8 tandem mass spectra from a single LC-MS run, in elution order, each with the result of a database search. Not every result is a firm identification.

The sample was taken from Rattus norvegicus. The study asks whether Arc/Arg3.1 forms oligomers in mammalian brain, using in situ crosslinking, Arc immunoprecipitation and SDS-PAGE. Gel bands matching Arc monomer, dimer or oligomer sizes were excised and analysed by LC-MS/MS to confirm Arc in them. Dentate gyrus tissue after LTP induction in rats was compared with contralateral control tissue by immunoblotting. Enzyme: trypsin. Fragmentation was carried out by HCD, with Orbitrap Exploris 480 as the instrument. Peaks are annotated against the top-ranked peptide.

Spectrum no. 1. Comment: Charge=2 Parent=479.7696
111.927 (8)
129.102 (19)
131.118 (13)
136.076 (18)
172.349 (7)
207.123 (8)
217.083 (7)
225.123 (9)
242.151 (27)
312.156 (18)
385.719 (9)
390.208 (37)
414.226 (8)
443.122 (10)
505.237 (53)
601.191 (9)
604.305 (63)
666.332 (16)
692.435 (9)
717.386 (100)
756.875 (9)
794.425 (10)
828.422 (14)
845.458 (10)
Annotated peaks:
390.208,y3 +NTR
505.237,y4 +N[+0.9840]
604.305,y5 +V
717.386,y6 +I
845.458,y7 +Q
242.151,b2 +LQ
828.422,y7-NH3
414.226,y7-H2O(2+)
225.123,b2-NH3
Best match: LQIVN[+0.9840]NTR - highly likely
Modifications: deamidation on N5; Matched intensity: 65%; Measured neutral mass: 957.525 Da

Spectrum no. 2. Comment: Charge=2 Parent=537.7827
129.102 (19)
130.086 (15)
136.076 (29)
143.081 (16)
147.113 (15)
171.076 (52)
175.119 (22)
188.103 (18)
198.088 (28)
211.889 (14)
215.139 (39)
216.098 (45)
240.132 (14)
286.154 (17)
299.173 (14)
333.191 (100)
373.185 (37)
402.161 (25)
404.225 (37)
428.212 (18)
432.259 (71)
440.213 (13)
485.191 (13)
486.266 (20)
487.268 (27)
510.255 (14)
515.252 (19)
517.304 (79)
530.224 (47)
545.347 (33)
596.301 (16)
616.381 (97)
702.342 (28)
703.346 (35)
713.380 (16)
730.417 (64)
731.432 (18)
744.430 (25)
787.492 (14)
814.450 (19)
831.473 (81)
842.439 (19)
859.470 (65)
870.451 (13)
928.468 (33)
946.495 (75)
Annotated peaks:
147.113,y1 +K
333.191,y2 +W
432.259,y3 +V
545.347,y4 +I
616.381,y5 +A
730.417,y6 +N
859.470,y7 +E
946.495,y8 +S
216.098,b2 +[+57.0215]-AS
530.224,b5 +ENA
928.468,b8 +IVW
129.102,y1-H2O
130.086,y1-NH3
842.439,y7-NH3
198.088,b2-H2O
188.103,a2
286.154,int(VW)
299.173,int(NAI)
402.161,int(SENA)
428.212,int(ENAI)
Best match: [+57.0215]-ASENAIVWK - highly likely
Modifications: carbamidomethylation on the N-terminus; Matched intensity: 54%; Measured neutral mass: 1073.551 Da

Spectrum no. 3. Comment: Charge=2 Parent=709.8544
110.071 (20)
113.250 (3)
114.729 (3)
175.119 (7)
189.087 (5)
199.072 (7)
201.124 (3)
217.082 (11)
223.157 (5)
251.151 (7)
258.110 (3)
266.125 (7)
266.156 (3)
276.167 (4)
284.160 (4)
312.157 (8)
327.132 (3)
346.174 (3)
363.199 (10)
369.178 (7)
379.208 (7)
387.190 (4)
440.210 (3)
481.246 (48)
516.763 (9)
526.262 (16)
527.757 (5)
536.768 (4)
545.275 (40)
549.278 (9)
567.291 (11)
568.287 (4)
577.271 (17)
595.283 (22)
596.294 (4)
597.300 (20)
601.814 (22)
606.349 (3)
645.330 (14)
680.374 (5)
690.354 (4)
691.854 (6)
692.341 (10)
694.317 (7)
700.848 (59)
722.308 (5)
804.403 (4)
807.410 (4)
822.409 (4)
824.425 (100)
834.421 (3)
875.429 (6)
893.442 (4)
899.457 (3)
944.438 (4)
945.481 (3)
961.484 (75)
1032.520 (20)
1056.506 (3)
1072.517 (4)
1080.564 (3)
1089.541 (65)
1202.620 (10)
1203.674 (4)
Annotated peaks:
175.119,y1 +R
276.167,y2 +T
363.199,y3 +S
526.262,y4 +Y
597.300,y5 +A
824.425,y7 +LN
961.484,y8 +H
481.246,y8(2+)
1032.520,y9 +A
516.763,y9(2+)
1089.541,y10 +G
545.275,y10(2+)
1202.620,y11 +I
601.814,y11(2+)
645.330,y12(2+) +S
217.082,b2 +ES
387.190,b4 +IG
595.283,b6 +AH
822.409,b8 +LN
893.442,b9 +A
1056.506,b10 +Y
346.174,y3-NH3
694.317,y6-NH3
807.410,y7-NH3
1072.517,y10-NH3
536.768,y10-NH3(2+)
199.072,b2-H2O
312.157,b3-H2O
369.178,b4-H2O
440.210,b5-H2O
577.271,b6-H2O
690.354,b7-H2O
804.403,b8-H2O
875.429,b9-H2O
189.087,a2
567.291,a6
700.848,parent-H2O(2+)
201.124,int(SI)
223.157,int(HL-CO)
251.151,int(HL)
266.125,int(GAH)
379.208,int(IGAH)
110.071,Imm-H
Best match: ESIGAHLNAYSTR - almost certain
Modifications: none; Matched intensity: 89%; Measured neutral mass: 1417.694 Da

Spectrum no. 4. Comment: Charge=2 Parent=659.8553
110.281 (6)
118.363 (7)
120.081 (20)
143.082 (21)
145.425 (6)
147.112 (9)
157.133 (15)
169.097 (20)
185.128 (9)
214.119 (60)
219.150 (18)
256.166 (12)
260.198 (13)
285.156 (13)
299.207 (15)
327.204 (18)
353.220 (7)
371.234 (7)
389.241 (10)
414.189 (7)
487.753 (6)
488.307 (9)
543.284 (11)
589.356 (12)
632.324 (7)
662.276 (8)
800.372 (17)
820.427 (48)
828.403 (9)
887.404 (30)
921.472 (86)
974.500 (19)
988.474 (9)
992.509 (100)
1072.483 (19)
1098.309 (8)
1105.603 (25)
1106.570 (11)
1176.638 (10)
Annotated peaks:
147.112,y1 +K
260.198,y2 +I
389.241,y3 +E
488.307,y4 +V
589.356,y5 +T
820.427,y7 +GC[+71.0371]
921.472,y8 +T
992.509,y9 +A
1105.603,y10 +L
1176.638,y11 +A
143.082,b2 +AA
214.119,b3 +A
327.204,b4 +L
371.234,y3-H2O
974.500,y9-H2O
487.753,y9-H2O(2+)
299.207,a4
157.133,int(AL-CO)
185.128,int(AL)
256.166,int(AAL)
Best match: AAALATGC[+71.0371]TVEIK - more likely than not
Measured neutral mass: 1317.696 Da

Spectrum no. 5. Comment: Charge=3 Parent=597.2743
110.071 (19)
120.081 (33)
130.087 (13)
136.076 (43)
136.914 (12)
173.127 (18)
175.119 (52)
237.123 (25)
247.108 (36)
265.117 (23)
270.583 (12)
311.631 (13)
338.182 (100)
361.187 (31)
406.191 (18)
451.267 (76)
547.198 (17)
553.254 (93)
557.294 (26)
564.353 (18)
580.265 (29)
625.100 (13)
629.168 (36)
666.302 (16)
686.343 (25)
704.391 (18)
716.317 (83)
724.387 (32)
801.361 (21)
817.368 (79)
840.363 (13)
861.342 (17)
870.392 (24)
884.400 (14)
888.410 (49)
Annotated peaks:
175.119,y1 +R
406.191,y3 +C[+57.0215]A
553.254,y4 +F
716.317,y5 +Y
817.368,y6 +T
888.410,y7 +A
557.294,b5
686.343,b6 +E
801.361,b7 +D
870.392,y7-H2O
884.400,b8-H2O
237.123,int(TY-CO)
247.108,int(TY-H2O)
265.117,int(TY)
120.081,Imm-F
136.076,Imm-Y
Best match: [+57.0215]-TSLPTEDTATYFC[+57.0215]AR - about even; or TSLPTED[+57.0215]TATYFC[+57.0215]AR - less likely; or TSLPTE[+57.0215]DTATYFC[+57.0215]AR - less likely
These differ only in where the modification sits.
Measured neutral mass: 1788.801 Da

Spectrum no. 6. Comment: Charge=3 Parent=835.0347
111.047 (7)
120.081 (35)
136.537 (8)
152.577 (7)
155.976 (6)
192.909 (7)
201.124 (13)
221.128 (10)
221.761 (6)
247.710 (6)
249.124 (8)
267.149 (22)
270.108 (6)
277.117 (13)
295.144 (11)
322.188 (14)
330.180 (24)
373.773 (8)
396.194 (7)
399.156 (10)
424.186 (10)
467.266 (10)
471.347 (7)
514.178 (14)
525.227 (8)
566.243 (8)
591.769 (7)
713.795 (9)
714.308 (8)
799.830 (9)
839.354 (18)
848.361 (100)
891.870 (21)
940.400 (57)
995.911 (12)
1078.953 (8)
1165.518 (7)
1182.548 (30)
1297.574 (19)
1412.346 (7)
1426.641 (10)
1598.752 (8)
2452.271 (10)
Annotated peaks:
322.188,y2 +FR
1182.548,y10
591.769,y10(2+)
1297.574,y11 +N[+0.9840]
713.795,y12(2+) +E
799.830,y14(2+) +GD
848.361,y15(2+) +P
891.870,y16(2+) +S
940.400,y17(2+) +P
201.124,b2 +VT
1165.518,y10-NH3
839.354,y15-H2O(2+)
995.911,y18-H2O(2+)
330.180,b3-H2O
221.128,int(TF-CO)
249.124,int(TF)
267.149,int(FF-CO)
270.108,int(PGD)
277.117,int(FE)
295.144,int(FF)
396.194,int(TFF)
424.186,int(FFE)
514.178,int(PGDEN[+0.9840])
120.081,Imm-F
Best match: VTFFEPSPGDEN[+0.9840]GTSNKEDEFR - highly likely
Modifications: deamidation on N12; Matched intensity: 76%; Measured neutral mass: 2502.082 Da

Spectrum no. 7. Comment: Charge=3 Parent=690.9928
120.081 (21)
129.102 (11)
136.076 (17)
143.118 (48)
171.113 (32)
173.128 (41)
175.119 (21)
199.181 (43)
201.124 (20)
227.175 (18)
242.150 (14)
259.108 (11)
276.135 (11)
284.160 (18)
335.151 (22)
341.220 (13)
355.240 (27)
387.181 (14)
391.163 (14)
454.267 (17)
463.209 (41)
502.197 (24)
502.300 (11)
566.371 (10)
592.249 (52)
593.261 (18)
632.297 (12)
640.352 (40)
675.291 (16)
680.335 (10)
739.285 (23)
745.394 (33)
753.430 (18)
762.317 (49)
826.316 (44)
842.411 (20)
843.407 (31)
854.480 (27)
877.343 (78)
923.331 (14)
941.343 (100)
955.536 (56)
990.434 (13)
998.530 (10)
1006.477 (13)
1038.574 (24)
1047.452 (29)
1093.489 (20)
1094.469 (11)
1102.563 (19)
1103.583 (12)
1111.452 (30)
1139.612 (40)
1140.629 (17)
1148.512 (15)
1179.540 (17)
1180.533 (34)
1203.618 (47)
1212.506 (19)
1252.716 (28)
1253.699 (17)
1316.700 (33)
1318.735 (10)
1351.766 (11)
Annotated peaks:
175.119,y1 +R
335.151,y2 +C[+57.0215]
463.209,y3 +Q
592.249,y4 +E
739.285,y5 +M[+15.9949]
826.316,y6 +S
941.343,y7 +D
1111.452,y9 +GI
1212.506,y10 +T
227.175,b2 +LL
355.240,b3 +Q
502.300,b4 +F
745.394,b6 +QD
675.291,y5-CH4SO
762.317,y6-CH4SO
877.343,y7-CH4SO
923.331,y7-H2O
990.434,y8-CH4SO
1047.452,y9-CH4SO
998.530,b9-H2O
199.181,a2
391.163,int(FQD)
120.081,Imm-F
Best match: LLQFQDLTGIDSM[+15.9949]EQC[+57.0215]R via the M+1 peak - almost certain
Modifications: oxidation on M13 and carbamidomethylation on C16; Matched intensity: 45%; Measured neutral mass: 2069.957 Da (M+1 peak)

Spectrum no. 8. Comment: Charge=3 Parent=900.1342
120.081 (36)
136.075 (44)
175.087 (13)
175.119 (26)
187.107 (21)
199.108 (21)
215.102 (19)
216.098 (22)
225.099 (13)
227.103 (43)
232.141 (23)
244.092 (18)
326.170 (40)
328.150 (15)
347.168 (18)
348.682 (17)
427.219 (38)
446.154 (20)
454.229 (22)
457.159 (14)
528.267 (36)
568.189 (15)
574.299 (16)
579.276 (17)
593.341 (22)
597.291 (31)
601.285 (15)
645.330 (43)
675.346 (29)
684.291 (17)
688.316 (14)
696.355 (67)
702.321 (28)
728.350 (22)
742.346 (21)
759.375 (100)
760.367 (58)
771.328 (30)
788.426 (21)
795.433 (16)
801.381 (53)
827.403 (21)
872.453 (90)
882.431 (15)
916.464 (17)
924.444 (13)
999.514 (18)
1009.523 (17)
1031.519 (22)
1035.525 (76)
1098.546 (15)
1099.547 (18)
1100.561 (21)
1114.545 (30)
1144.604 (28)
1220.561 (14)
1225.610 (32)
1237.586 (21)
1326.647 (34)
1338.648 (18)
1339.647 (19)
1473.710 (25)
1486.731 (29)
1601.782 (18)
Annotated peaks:
175.119,y1 +R
232.141,y2 +G
347.168,y3 +N[+0.9840]
574.299,y5 +NL
675.346,y6 +T
788.426,y7 +L
1031.519,y9 +DQ
1144.604,y10 +L
1486.731,y13 +NEV
225.099,b2 +SH
593.341,b6
1099.547,b10
728.350,b13(2+) +INE
1225.610,b22-NH3(2+)
136.075,Imm-Y
Best match: SHVGLVYSQQINEVLDQLTNLN[+0.9840]GR - almost certain
Modifications: deamidation on N22; Matched intensity: 21%; Measured neutral mass: 2697.381 Da